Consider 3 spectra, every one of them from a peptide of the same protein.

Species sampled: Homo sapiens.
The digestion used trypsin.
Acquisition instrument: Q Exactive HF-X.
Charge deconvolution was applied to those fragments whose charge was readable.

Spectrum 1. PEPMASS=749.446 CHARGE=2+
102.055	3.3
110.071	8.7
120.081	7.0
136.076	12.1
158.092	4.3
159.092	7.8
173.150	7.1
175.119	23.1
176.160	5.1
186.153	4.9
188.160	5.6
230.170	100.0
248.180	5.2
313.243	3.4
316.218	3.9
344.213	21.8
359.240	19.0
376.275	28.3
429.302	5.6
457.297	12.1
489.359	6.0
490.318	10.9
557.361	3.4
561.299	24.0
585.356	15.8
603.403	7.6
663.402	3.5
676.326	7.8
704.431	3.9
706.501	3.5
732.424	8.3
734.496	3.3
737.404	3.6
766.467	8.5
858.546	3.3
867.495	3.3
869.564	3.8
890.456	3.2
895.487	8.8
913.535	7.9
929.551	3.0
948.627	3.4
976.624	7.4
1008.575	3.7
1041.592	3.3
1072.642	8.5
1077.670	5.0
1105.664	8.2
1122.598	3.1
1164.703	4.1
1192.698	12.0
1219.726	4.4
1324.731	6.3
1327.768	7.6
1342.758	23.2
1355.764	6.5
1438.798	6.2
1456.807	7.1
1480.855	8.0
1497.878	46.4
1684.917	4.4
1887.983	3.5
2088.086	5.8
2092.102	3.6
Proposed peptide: [TMT6plex]-NLQFYLNK[TMT6plex] (99%)
Fragment assignments:
- whole tag, 230.170
- prec, 1497.878
- y1, 376.275
- b1, 344.213
- b3, 585.356
- imm. Y, 136.076
- b2, 457.297
- y2, 490.318
- b5, 895.487
- y4, 766.467
- b4, 732.424
- y5, 913.535
- y3, 603.403
- imm. F, 120.081
- a2, 429.302
- a4, 704.431
- a1, 316.218
- b6, 1008.575
- a3, 557.361
- a5, 867.495
- y6, 1041.592

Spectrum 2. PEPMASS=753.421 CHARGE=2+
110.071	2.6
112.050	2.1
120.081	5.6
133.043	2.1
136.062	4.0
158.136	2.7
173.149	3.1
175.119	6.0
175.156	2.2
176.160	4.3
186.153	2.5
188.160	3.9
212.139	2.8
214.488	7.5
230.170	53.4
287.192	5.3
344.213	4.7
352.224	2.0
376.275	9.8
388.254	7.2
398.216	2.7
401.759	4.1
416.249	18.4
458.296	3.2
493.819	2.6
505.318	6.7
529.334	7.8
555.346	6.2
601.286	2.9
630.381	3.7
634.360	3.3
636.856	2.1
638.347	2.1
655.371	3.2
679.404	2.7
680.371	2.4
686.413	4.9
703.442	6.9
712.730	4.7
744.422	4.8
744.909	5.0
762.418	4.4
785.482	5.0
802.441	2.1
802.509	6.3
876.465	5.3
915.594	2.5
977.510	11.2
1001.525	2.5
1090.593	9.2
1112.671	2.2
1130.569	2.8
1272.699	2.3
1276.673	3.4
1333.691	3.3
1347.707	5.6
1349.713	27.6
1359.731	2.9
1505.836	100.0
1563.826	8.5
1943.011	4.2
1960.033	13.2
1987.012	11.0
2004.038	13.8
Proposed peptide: [TMT6plex]-WLTNQEEK[TMT6plex] (99%)
Fragment assignments:
- prec, 1505.836
- whole tag, 230.170
- b1, 416.249
- y6, 977.510
- y1, 376.275
- y7, 1090.593
- b2, 529.334
- a1, 388.254
- y2, 505.318
- y5, 876.465
- prec-NH3 2+, 744.909
- b4, 744.422
- y4, 762.418
- b3, 630.381
- y3, 634.360
- b7, 1130.569
- b6, 1001.525

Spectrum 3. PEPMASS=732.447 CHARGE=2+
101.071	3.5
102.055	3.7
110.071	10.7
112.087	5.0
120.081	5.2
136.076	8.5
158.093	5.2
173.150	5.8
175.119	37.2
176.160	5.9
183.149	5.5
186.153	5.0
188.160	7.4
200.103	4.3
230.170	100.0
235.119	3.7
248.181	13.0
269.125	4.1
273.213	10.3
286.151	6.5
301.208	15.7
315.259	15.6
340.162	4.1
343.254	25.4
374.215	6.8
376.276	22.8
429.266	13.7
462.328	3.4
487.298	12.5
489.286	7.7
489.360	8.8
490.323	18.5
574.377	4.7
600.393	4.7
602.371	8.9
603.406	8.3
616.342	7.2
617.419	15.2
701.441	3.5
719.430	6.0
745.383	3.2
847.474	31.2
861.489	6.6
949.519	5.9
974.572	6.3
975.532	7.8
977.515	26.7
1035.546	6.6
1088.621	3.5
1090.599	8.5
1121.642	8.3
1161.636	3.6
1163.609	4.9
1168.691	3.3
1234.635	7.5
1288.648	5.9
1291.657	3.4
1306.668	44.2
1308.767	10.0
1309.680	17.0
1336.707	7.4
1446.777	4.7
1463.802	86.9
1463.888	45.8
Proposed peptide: [TMT6plex]-LFLEDQLK[TMT6plex] (98%)
Fragment assignments:
- whole tag, 230.170
- prec, 1463.888
- b5, 847.474
- b1, 343.254
- y1, 376.276
- b2, 490.323
- a1, 315.259
- y3, 617.419
- y2, 489.360
- b3, 603.406
- y7, 1121.642
- b6, 975.532
- y5, 861.489
- y6, 974.572
- imm. F, 120.081
- y3-NH3, 600.393
- imm. E, 102.055
- b7, 1088.621
- imm. Q, 101.071
- a2, 462.328

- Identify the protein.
  Nesprin-2 (SYNE2, Q8WXH0).